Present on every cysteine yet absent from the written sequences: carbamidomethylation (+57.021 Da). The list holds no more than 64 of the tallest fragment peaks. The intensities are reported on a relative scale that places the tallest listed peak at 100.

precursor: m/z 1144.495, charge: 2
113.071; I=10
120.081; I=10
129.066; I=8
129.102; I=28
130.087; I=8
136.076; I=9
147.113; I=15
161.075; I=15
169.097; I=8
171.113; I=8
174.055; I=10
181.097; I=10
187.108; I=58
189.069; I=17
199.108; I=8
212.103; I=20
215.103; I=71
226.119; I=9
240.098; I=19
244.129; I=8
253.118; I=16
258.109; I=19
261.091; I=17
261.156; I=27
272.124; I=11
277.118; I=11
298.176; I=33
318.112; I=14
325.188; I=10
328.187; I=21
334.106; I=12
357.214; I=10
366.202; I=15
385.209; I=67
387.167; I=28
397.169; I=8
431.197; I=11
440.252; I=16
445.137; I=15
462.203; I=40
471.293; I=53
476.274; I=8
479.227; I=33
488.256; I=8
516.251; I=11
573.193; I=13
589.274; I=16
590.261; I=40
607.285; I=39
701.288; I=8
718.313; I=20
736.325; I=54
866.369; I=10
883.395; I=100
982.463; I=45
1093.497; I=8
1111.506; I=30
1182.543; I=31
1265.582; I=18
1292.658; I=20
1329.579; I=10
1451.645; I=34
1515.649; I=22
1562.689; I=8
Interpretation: DVLGMEQGEM(ox)AEVFEQW(diox)NK (very likely, 90%)
Calculated mass: 2286.9773 Da | Share of listed intensity explained: 74% | Bonds covered: 15 of 18 | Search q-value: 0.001
Labelled peaks: 147.113 = y1, 261.156 = y2, 479.227 = y3, 607.285 = y4, 736.325 = y5, 883.395 = y6, 982.463 = y7, 1111.506 = y8, 1182.543 = y9, 1329.579 = y10, 1515.649 = y12, 215.103 = b2, 328.187 = b3, 385.209 = b4, 516.251 = b5, 129.102 = y1-H2O, 130.087 = y1-NH3, 244.129 = y2-NH3, 462.203 = y3-NH3, 589.274 = y4-H2O, 590.261 = y4-NH3, 718.313 = y5-H2O, 866.369 = y6-NH3, 1093.497 = y8-H2O, 1265.582 = y10-CH4SO, 1451.645 = y12-CH4SO, 187.108 = a2, 357.214 = a4, 488.256 = a5, 161.075 = int(GM-CO), 171.113 = int(LG), 189.069 = int(GM), 240.098 = int(EQ-H2O), 258.109 = int(EQ), 261.091 = int(ME), 277.118 = int(FE), 318.112 = int(GME), 334.106 = int(GEM(ox)), 431.197 = int(LGME), 120.081 = imm(F)

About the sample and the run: Species listed for the study: Spodoptera frugiperda and Trichoplusia ni. Recorded for this sample: strain: Sf21; material: cells; extract: tryptic peptides, high pH reversed-phase prefractionated; method: MaxQuant Andromeda peak list, HCD FTMS. Digest: trypsin. The software merged each recognised isotope cluster into one peak at charge 1.